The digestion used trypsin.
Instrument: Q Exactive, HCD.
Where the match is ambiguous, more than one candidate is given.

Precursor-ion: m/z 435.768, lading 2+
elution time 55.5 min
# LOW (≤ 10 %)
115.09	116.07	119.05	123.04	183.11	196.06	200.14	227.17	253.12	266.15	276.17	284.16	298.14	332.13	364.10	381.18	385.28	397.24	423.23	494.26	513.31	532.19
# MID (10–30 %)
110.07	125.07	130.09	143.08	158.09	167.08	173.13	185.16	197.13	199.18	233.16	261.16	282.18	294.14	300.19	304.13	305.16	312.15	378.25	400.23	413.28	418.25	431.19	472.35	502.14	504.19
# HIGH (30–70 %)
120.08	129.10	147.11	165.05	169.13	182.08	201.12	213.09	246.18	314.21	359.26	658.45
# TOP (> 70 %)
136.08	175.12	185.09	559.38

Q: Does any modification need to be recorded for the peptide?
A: No reportable modification.

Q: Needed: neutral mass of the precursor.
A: Evaluating 2 × (m/z − 1.00728) gives 869.521 Da.

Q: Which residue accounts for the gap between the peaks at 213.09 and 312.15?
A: The match is valine (V): gap 99.06, residue mass 99.07.

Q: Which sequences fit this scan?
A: DPVSILVK (99%)

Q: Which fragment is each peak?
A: y1 147.11 | y2 246.18 | y3 359.26 | y4 472.35 | y5 559.38 | y6 658.45 | y7(2+) 378.25 | b2 213.09 | b3 312.15 | y1-18 129.10 | y1-17 130.09 | b3-18 294.14 | b4-18 381.18 | b5-18 494.26 | a2 185.09 | a3 284.16 | int VSI-18 282.18 | int VSI 300.19 | int SIL 314.21 | int PVSI 397.24 | int VSIL 413.28

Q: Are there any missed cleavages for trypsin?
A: No missed cleavages.

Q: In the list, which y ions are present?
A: y1, y2, y3, y4, y5, y6 and y7.